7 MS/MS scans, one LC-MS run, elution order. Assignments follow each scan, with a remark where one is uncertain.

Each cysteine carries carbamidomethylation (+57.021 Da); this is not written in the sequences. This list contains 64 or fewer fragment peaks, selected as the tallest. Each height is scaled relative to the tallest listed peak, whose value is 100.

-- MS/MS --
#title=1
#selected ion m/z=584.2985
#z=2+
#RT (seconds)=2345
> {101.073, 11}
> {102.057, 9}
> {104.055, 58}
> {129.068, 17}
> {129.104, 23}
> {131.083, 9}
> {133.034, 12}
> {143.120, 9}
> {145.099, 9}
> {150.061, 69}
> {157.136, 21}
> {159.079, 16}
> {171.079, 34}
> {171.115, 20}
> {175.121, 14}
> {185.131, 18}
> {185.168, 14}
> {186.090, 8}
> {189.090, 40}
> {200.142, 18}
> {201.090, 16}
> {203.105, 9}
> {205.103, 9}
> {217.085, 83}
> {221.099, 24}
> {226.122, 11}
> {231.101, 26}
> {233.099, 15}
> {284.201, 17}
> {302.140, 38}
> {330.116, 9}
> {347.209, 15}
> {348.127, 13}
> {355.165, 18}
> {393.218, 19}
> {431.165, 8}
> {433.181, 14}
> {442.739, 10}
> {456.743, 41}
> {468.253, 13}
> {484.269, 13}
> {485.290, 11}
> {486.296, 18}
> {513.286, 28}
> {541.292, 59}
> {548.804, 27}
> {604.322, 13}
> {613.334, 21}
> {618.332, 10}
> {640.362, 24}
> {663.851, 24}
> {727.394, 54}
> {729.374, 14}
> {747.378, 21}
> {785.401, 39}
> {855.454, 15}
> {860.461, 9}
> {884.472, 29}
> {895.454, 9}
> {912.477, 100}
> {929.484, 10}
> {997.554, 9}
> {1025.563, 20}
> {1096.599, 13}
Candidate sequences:
1) KYTPQEISAM [fairly high]
Modifications: none; Cleavages seen: 6 of 9; Cleavage: one end was not made by the enzyme
Peaks accounted for:
ion	m/z
y1	150.061
y2	221.099
b3	393.218
b5	618.332
b6	747.378
b7	860.461
b8-H2O	929.484
imm(Q)	101.073
imm(E)	102.057
imm(M)	104.055

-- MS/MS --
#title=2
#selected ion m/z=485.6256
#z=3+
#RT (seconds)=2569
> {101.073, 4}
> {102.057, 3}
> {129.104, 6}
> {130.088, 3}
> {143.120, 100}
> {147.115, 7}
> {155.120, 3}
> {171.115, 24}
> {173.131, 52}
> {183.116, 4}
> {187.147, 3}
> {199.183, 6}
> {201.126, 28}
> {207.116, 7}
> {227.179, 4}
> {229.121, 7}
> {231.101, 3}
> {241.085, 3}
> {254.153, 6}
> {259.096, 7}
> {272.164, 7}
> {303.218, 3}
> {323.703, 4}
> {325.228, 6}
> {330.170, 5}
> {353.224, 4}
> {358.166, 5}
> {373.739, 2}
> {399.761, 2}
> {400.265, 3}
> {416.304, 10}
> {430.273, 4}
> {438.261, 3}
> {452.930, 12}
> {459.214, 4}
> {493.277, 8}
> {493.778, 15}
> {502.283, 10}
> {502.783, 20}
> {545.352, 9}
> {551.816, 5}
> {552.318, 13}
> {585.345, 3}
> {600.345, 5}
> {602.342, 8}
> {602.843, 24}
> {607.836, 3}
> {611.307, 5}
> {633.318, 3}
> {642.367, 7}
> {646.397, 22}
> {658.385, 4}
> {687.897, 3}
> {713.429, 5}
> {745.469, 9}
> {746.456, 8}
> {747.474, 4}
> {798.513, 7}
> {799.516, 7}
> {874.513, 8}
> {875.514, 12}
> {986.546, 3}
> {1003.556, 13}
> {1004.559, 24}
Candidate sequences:
1) KTDAIALVGPNGIGK isolated at M+1 [medium]
2) VNLSQPAVTERIK [very low]
Peaks accounted for for the first candidate:
ion	m/z
y1	147.115
y6	585.345
y7	642.367
b6	600.345
b7	713.429
y1-H2O	129.104
y1-NH3	130.088

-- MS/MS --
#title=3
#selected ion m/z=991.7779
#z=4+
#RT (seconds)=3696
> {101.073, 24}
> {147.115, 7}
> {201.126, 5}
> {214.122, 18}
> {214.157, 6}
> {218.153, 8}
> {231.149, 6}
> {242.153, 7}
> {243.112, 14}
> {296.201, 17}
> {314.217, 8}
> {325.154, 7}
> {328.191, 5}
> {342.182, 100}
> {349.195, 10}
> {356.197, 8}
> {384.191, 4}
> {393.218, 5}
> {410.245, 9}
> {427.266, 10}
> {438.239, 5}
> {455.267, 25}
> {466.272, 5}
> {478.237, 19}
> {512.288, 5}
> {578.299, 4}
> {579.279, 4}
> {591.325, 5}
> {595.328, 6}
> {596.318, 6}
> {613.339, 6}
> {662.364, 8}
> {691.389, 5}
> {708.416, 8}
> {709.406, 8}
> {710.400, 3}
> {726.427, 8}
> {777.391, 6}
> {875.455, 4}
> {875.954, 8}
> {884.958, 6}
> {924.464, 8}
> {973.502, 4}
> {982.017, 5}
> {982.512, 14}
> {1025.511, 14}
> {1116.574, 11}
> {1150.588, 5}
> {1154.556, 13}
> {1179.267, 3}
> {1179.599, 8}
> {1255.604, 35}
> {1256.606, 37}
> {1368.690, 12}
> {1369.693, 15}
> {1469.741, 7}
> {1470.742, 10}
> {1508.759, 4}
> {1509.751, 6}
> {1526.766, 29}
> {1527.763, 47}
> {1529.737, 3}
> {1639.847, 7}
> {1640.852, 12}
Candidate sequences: not identified

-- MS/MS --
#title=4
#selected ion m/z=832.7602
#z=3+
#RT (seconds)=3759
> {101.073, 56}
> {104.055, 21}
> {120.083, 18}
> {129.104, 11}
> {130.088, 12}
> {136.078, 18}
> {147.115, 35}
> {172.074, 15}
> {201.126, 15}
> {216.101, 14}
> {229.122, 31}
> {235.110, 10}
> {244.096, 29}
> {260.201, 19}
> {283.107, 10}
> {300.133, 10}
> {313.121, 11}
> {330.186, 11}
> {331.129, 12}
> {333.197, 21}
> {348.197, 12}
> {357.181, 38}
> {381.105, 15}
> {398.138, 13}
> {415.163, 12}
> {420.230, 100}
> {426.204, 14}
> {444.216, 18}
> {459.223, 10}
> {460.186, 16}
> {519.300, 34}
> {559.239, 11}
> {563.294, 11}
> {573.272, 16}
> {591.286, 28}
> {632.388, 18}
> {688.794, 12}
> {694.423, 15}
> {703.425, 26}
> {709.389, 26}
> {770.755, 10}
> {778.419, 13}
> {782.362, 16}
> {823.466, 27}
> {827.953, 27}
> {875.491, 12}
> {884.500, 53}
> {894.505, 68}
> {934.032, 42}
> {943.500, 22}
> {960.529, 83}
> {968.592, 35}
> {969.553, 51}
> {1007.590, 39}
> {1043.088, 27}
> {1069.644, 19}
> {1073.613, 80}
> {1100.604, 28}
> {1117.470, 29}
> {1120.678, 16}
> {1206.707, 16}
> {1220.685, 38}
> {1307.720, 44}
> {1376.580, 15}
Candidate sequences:
1) MVHN(deam)GIEYGDMQLIAESYALLK [medium]
Peaks accounted for:
ion	m/z
y1	147.115
y2	260.201
y6	694.423
y7	823.466
y8	894.505
y9	1007.590
y10	1120.678
b7	782.362
b10	1117.470
b10++	559.239
b12	1376.580
b12++	688.794
y1-H2O	129.104
y1-NH3	130.088
internal-YAL	348.197
imm(Q)	101.073
imm(M)	104.055
imm(Y)	136.078

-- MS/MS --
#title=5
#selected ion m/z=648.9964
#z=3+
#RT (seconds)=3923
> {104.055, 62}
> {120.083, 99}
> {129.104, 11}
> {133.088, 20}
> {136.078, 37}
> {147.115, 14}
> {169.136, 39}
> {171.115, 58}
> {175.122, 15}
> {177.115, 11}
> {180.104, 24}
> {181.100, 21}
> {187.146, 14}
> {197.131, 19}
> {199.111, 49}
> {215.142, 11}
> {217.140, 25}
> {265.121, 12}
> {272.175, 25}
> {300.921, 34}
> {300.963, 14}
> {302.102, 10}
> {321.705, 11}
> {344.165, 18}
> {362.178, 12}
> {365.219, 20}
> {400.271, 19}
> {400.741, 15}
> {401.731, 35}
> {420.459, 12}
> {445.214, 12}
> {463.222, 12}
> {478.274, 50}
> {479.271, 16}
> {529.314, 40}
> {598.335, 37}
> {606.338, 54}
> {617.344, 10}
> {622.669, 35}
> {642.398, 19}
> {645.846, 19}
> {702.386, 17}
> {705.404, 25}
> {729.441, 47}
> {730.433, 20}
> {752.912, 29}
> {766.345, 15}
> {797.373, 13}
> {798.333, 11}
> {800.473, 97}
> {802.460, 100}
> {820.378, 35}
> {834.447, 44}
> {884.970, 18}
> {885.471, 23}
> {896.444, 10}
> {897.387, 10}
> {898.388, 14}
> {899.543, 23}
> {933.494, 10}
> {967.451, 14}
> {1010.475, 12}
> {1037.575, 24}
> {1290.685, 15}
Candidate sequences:
1) VDFQEFMIMPVGAPSFK isolated at M+2 [high]
Modifications: none; Cleavages seen: 9 of 16
Peaks accounted for:
ion	m/z
y1	147.115
y4	478.274
y6	606.338
y7	705.404
y8	802.460
y8++	401.731
y9	933.494
b3	362.178
b6	766.345
b7	897.387
b8	1010.475
y1-H2O	129.104
b3-H2O	344.165
imm(M)	104.055
imm(F)	120.083
b7 isotope	898.388

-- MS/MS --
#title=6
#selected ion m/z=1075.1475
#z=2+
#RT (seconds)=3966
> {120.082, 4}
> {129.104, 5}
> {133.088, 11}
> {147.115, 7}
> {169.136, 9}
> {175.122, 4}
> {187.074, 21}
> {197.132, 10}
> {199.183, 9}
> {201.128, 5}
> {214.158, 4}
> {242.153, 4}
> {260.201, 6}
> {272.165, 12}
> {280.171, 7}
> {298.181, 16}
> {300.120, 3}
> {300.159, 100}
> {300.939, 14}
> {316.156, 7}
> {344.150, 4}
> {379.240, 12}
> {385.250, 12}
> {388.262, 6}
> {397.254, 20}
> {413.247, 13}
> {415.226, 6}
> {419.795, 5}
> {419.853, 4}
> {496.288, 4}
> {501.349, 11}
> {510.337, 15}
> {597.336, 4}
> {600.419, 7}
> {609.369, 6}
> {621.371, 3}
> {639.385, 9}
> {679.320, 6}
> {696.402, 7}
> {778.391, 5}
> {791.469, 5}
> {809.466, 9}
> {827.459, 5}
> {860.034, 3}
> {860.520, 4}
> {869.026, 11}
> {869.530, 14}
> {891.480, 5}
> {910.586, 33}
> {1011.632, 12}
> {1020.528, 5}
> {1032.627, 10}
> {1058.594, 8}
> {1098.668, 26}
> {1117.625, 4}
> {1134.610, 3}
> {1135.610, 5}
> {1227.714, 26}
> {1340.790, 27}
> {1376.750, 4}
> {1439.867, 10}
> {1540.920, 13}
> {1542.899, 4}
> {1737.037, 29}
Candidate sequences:
1) GELIPVTVIESTPNVVLQLK [high]
Modifications: none; Cleavages seen: 15 of 19; Cleavage: one end was not made by the enzyme
Peaks accounted for:
ion	m/z
y1	147.115
y2	260.201
y3	388.262
y4	501.349
y5	600.419
y8	910.586
y9	1011.632
y10	1098.668
y11	1227.714
y12	1340.790
y13	1439.867
y14	1540.920
y16	1737.037
y16++	869.026
b2	187.074
b3	300.159
b4	413.247
b6	609.369
y1-H2O	129.104
y16-NH3++	860.520
a3	272.165
a4	385.250
internal-PV-CO	169.136
internal-PV	197.132
internal-VT	201.128
internal-LQ-CO	214.158
internal-LQ	242.153
internal-PVT-H2O	280.171
internal-PVT	298.181
internal-PVTV	397.254
internal-PVTVI	510.337
internal-PVTVIE	639.385
y16++ isotope	869.530

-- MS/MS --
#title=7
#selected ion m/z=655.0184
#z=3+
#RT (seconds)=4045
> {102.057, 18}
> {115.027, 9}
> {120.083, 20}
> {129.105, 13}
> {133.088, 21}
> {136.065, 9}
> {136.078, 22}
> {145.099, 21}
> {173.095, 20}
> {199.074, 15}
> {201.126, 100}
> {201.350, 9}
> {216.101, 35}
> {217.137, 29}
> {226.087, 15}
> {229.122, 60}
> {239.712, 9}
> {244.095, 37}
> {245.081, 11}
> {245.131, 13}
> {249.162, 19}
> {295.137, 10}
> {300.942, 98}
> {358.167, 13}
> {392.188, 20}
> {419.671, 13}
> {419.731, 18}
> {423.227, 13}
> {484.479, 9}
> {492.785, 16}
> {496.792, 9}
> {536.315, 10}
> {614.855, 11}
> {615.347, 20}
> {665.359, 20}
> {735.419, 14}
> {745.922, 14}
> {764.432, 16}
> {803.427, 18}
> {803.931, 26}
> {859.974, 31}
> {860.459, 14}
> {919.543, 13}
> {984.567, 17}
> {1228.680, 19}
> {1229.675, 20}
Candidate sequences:
1) NEIDELDKQLVELFEK isolated at M+1 [fairly high]
Modifications: none; Cleavages seen: 7 of 15
Peaks accounted for:
ion	m/z
y3	423.227
y4	536.315
y5	665.359
y6	764.432
y12++	745.922
y13++	803.427
y14++	859.974
b2	244.095
y1-H2O	129.105
b2-H2O	226.087
a2	216.101
internal-EID	358.167
imm(E)	102.057
imm(F)	120.083
y13++ isotope	803.931

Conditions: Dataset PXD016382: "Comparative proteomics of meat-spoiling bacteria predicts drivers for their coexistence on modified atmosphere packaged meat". Conditions of this sample: material: bacterial cells; medium: meat simulation medium; time: exponential growth phase. Proteins were digested with trypsin. Fragmentation was carried out by HCD, with Q Exactive HF-X as the instrument.